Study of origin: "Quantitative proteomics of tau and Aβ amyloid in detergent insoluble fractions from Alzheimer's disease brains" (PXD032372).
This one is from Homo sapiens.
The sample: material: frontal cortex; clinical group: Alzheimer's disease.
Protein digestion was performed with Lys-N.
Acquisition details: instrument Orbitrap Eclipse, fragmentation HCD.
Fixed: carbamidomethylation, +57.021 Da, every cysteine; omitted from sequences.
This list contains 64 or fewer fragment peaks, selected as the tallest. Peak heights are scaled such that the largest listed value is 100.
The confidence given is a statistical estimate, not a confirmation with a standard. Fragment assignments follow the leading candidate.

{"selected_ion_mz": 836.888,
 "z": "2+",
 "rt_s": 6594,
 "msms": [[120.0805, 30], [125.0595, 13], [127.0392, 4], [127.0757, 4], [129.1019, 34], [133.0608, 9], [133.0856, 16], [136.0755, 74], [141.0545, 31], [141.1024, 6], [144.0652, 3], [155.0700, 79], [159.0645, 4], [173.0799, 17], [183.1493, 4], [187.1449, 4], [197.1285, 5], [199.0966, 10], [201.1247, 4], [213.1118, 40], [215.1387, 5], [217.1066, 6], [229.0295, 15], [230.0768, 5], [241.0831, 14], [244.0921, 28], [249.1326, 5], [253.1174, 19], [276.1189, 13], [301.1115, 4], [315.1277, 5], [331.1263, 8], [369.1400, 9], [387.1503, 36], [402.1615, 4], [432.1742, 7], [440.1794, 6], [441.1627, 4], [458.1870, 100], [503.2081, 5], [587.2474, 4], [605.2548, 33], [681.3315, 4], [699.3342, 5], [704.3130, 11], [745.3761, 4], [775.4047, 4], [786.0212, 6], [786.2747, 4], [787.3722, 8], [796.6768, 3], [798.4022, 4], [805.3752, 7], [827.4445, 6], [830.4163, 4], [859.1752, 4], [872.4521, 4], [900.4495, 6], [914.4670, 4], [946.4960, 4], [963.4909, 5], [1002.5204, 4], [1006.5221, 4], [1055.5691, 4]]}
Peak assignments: y2 +YA = 253.1174; b1 +(ac)-T = 144.0652; b3 +DQ = 387.1503; b4 +A = 458.1870; b5 +F = 605.2548; b7 +VT = 805.3752; b2-H2O = 241.0831; b3-H2O = 369.1400; b4-H2O = 440.1794; b4-NH3 = 441.1627; b5-H2O = 587.2474; b8-H2O = 900.4495; TL-CO internal = 187.1449; TL-H2O internal = 197.1285; VT internal = 201.1247; TL internal = 215.1387; ND internal = 230.0768; DQ internal = 244.0921; NDA internal = 301.1115; DQA internal = 315.1277; TND internal = 331.1263; TNDA internal = 402.1615; TTND internal = 432.1742; F immonium = 120.0805; Y immonium = 136.0755
Leading candidate: (ac)-TDQAFVTLTTNDAYA - very high, 99%
PTMs: acetylation on the N-terminus
Elemental formula: C73H109N17O28
Explained intensity: 51%
Backbone bonds with an ion: 6 of 14
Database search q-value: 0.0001
Protein match: Glycogenin-1 (GYG1, P46976)
Residues: 2-16
Precursor neutral mass: 1671.761 Da
Stretches of unproven order: D2-Q3, V6-T7, L8-A13, Y14-A15